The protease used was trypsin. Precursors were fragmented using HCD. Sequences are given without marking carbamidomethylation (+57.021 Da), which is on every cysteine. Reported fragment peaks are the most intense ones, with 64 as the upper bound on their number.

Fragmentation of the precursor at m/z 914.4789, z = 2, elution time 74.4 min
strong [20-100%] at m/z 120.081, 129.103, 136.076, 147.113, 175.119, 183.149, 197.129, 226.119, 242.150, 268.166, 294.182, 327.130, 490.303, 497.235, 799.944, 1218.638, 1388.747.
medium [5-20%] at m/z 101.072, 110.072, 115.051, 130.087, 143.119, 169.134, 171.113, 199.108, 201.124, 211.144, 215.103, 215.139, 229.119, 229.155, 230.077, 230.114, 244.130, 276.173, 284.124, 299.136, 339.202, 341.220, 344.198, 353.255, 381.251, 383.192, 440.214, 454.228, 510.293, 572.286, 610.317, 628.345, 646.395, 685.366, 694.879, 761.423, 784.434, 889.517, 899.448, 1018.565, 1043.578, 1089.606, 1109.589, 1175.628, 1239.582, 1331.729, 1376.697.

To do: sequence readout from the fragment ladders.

Given a precursor m/z of 914.4789 and a charge of 2+, the neutral mass equals 1826.943 Da.

y series (read from the C-terminus; start 19.018, water plus a proton):
y1 147.113: +128.095 = K
y2 294.182: +147.069 = F
y4 490.303: +196.121 = a gap, perhaps P + V
y? 646.395: +156.092 = a gap, perhaps R, or G + V
y? 761.423: +115.028 = D
y? 889.517: +128.094 = K
y? 1018.565: +129.048 = E
y? 1089.606: +71.041 = A
y? 1218.638: +129.032 = E
y? 1331.729: +113.091 = L/I
y? 1388.747: +57.018 = G
What remains between the final y ion and the whole peptide (MH+)? 439.20 = a gap, not read here

Stepping through the b ions from the N-terminus, beginning from a proton (1.007):
b? 115.051: +114.044 = perhaps N, or G + G
b? 230.077: +115.026 = D
b? 327.130: +97.053 = P
b? 440.214: +113.084 = L/I
b? 497.235: +57.021 = G
b? 610.317: +113.082 = L/I
b? 1239.582: +629.265 = a gap, not read here

Between the cleavages of b 1239.582 and y 646.395, by the precursor mass: 57.02 = G
Between the cleavages of b 1239.582 and y 490.303, by the precursor mass: 99.07 = V

From these steps alone: [114.044]DPLGLEAEKDGV[196.121]FK. Any L could be I.

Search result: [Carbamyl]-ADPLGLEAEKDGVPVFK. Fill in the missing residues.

[Carbamyl]-A weighs 114.043, for the gap of 114.044.
PV weighs 196.121, for the gap of 196.121.
Total: 1826.941 Da calculated, 1826.943 Da from the precursor.

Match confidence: confident
Fragment annotation: y1 (147.113) | y2 (294.182) | y4 (490.303) | y6 (646.395) | y7 (761.423) | y8 (889.517) | y9 (1018.565) | y10 (1089.606) | y11 (1218.638) | y12 (1331.729) | y13 (1388.747) | y13 2+ (694.879) | y15 2+ (799.944) | b1 (115.051) | b2 (230.077) | b3 (327.130) | b4 (440.214) | b5 (497.235) | b6 (610.317) | b12 (1239.582) | y1-H2O (129.103) | y1-NH3 (130.087) | y2-H2O (276.173) | a3 (299.136) | int. LG-CO (143.119) | int. VP-CO (169.134) | int. LG (171.113) | int. PL-CO (183.149) | int. VP (197.129) | int. PL (211.144) | int. KD (244.130) | int. PLG (268.166) | int. PVF (344.198) | int. PLGL (381.251) | int. DPLG (383.192) | int. PLGLE (510.293) | Imm-F (120.081)